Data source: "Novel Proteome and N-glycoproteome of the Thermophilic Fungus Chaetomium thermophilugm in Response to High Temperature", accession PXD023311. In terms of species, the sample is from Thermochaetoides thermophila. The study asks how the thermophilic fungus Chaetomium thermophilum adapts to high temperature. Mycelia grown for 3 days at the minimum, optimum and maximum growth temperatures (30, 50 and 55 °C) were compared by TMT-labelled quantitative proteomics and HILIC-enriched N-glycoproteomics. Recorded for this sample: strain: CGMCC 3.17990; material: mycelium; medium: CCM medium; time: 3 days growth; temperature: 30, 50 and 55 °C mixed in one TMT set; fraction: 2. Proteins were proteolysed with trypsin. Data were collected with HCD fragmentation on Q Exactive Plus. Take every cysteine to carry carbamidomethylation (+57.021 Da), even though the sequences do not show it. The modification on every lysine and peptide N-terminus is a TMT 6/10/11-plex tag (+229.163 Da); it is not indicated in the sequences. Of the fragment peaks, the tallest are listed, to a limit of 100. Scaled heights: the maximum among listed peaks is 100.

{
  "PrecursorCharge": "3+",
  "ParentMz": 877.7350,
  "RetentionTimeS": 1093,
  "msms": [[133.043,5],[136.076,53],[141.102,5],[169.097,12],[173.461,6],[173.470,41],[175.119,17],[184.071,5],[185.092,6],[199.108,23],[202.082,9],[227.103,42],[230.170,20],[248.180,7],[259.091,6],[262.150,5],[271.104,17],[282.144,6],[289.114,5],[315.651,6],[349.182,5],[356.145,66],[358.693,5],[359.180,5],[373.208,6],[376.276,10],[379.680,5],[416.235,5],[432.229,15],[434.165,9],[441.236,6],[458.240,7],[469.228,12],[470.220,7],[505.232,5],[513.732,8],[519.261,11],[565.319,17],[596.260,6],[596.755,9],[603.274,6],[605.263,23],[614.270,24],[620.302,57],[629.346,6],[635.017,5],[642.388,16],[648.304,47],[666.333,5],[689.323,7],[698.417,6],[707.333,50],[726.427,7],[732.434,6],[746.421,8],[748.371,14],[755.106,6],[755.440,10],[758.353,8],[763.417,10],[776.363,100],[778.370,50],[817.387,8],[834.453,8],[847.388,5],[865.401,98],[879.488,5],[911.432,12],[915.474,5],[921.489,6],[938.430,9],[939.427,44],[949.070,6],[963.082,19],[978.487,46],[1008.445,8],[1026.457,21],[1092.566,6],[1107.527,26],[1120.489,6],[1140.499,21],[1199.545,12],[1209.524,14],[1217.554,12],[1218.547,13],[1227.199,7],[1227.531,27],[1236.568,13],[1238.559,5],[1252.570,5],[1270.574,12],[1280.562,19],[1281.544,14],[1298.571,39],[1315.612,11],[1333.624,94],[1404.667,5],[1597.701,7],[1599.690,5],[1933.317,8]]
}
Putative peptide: SDSEQYSNSAPEEISASPSSSSR
Estimated confidence: 99%
Mods: only the fixed ones
Formula: C103[13C]4H168N29[15N]O47
Theoretical neutral mass: 2630.1783 Da
Error: +1.9 ppm
Matched intensity: 73%
Bonds covered: 19 of 22
Source protein: Mitochondrial inner membrane protein oxa1-like protein (CTHT_0069130, G0SH89)
Residues: 19-41
Precursor neutral mass: 2630.183 Da
Order not fixed by the main ion series: S1-D2, P18-S20
Ions assigned: 136.076 (Imm-Y); 141.102 (AP-CO internal); 169.097 (AP internal); 175.119 (y1+); 184.071 (SN-H2O internal); 185.092 (SP internal); 199.108 (PE-CO internal); 202.082 (SN internal); 227.103 (PE internal); 230.170 (cleaved tag); 259.091 (EE internal); 262.150 (y2+); 271.104 (SNS-H2O internal); 289.114 (SNS internal); 349.182 (y3+); 356.145 (PEE internal); 432.229 (b2+); 469.228 (PEEI internal); 505.232 (y5-H2O+); 519.261 (b3+); 603.274 (y6-NH3+); 620.302 (y6+); 648.304 (b4+); 689.323 (y7-H2O+); 707.333 (y7+); 748.371 (a5+); 758.353 (b5-H2O+); 776.363 (b5+); 778.370 (y8+); 847.388 (y9-H2O+); 865.401 (y9+); 911.432 (a6+); 939.427 (b6+); 978.487 (y10+); 1008.445 (b7-H2O+); 1026.457 (b7+); 1107.527 (y11+); 1140.499 (b8+); 1199.545 (a9+); 1209.524 (b9-H2O+); 1227.531 (b9+); 1236.568 (y12+); 1270.574 (a10+); 1280.562 (b10-H2O+); 1281.544 (b10-NH3+); 1298.571 (b10+); 1315.612 (y13-H2O+); 1333.624 (y13+); 1404.667 (y14+)